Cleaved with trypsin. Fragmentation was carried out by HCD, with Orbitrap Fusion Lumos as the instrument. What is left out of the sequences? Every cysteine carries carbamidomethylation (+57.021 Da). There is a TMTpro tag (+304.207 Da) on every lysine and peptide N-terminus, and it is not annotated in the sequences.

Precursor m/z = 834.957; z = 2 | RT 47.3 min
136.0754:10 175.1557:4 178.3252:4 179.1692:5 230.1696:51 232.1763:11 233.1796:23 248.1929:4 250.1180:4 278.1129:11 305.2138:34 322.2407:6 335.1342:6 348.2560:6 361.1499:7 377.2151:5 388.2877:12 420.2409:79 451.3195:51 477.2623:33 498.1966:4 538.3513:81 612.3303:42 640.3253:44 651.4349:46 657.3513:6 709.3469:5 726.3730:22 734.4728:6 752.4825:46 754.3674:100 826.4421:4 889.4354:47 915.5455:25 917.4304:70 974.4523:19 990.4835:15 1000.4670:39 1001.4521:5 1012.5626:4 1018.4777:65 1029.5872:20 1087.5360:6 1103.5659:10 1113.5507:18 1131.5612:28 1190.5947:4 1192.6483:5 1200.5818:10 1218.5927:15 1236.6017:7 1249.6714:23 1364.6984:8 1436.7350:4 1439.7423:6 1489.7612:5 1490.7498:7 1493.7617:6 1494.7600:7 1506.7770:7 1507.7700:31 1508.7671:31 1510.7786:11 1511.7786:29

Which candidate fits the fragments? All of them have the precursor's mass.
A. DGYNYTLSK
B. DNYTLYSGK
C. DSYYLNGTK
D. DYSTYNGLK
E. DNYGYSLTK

(A)

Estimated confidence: firm, 99%
Peak labels: 451.3195 is y1+, 538.3513 is y2+, 651.4349 is y3+, 752.4825 is y4+, 915.5455 is y5+, 1029.5872 is y6+, 1192.6483 is y7+, 1249.6714 is y8+, 420.2409 is b1+, 477.2623 is b2+, 640.3253 is b3+, 754.3674 is b4+, 917.4304 is b5+, 1018.4777 is b6+, 1131.5612 is b7+, 1218.5927 is b8+, 734.4728 is y4-H2O+, 1012.5626 is y6-NH3+, 1000.4670 is b6-H2O+, 1001.4521 is b6-NH3+, 1113.5507 is b7-H2O+, 1200.5818 is b8-H2O+, 612.3303 is a3+, 726.3730 is a4+, 889.4354 is a5+, 990.4835 is a6+, 1103.5659 is a7+, 1190.5947 is a8+, 826.4421 is p-NH3++, 250.1180 is internal-YN-CO, 278.1129 is internal-YN, 335.1342 is internal-GYN, 498.1966 is internal-GYNY, 136.0754 is immonium Y, 305.2138 is cleaved tag